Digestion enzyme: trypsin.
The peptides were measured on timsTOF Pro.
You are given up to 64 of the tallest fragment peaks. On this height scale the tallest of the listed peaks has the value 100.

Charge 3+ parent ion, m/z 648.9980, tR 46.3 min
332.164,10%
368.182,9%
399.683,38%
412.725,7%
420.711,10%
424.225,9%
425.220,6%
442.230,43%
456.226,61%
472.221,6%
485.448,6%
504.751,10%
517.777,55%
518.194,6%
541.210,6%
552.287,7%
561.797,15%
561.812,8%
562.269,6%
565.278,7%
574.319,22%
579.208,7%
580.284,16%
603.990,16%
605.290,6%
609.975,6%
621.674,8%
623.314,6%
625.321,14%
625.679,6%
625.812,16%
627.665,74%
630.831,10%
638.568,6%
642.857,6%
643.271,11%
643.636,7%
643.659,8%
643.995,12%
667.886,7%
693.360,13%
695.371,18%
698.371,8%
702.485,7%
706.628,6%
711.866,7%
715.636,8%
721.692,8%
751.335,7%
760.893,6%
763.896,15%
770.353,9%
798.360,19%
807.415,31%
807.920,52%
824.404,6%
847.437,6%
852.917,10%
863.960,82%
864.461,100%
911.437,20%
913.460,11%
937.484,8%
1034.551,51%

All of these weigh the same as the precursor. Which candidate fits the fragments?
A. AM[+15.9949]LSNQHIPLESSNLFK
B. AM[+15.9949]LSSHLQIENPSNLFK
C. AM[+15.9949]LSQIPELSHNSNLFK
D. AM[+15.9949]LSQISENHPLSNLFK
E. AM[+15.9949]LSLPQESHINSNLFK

A
The number of matched b and y ions is 17 for A, 5 for B, 5 for C, 5 for D and 5 for E.

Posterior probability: 0.99
Fragment ions: 695.371 -> y(6) | 824.404 -> y(7) | 937.484 -> y(8) | 1034.551 -> y(9) | 517.777 -> y(9)++ | 574.319 -> y(10)++ | 642.857 -> y(11)++ | 763.896 -> y(13)++ | 807.415 -> y(14)++ | 863.960 -> y(15)++ | 625.321 -> y(16)+++ | 332.164 -> b(3) | 798.360 -> b(7) | 399.683 -> b(7)++ | 911.437 -> b(8) | 456.226 -> b(8)++ | 504.751 -> b(9)++ | 625.812 -> b(11)++ | 698.371 -> y(12)-NH3++ | 847.437 -> b(8)-CH4SO | 552.287 -> b(10)-H2O++ | 627.665 -> parent-CH4SO+++ | 807.920 -> y(14)++ iso1 | 864.461 -> y(15)++ iso1